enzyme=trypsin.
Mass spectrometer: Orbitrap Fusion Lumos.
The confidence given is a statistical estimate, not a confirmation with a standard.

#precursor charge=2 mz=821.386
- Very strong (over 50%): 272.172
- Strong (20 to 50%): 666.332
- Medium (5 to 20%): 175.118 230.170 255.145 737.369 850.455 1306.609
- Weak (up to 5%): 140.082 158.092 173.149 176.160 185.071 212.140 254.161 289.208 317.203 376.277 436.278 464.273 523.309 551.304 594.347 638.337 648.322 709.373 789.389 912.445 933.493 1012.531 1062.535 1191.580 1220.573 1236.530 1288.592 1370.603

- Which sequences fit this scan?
  [+229.1629]-SFSDALM[+15.9949]EEDPR [very high, 99%]

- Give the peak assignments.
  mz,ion
158.09,y1-17
175.12,y1
230.17,tag ion
254.16,y2-18
255.15,y2-17
272.17,y2
289.21,a1
317.20,b1
436.28,a2
464.27,b2
523.31,a3
551.30,b3
638.34,a4
648.32,b4-18
666.33,b4
709.37,a5
737.37,b5
789.39,parent-64(2+)
850.46,b6
912.45,y8-64
933.49,b7-64
1062.54,b8-64
1191.58,b9-64
1306.61,b10-64
1370.60,b10

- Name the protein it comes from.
  Protein SGT1 homolog (SUGT1, A0A8I3ND03), residues 17 to 28 (not unique: other genes encoding it, 1).